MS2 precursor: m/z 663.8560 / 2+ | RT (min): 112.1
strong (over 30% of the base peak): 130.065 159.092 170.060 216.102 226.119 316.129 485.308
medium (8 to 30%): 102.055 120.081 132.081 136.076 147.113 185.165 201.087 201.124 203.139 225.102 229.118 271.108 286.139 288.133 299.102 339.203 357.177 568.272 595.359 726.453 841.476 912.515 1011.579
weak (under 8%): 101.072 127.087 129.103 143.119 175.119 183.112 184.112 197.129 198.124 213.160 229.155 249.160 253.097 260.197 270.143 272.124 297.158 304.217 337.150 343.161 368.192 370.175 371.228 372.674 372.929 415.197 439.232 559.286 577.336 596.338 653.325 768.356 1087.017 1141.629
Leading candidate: WEVADLQPQLK [99%]
PTMs: none
Chemical formula: C61H95N15O18
Monoisotopic mass: 1325.6980 Da
Mass error: -0.4 ppm
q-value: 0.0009
Protein's organism: Homo sapiens
Neutral mass: 1325.697 Da
Ions assigned: 147.113 (y1), 260.197 (y2), 485.308 (y4), 726.453 (y6), 841.476 (y7), 912.515 (y8), 1011.579 (y9), 316.129 (b2), 415.197 (b3), 129.103 (y1-H2O), 371.228 (y3-NH3), 596.338 (y5-NH3), 288.133 (a2), 286.139 (int. VAD), 339.203 (int. LQP), 357.177 (int. DLQ), 101.072 (imm(Q)), 102.055 (imm(E)), 159.092 (imm(W))

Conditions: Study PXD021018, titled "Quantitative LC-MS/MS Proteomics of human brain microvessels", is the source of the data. organism=Homo sapiens. The sample: material: brain microvessels; extract: tryptic peptides (FASP). Proteins were cut into peptides with trypsin. Instrument = Q Exactive HF; fragmentation = HCD.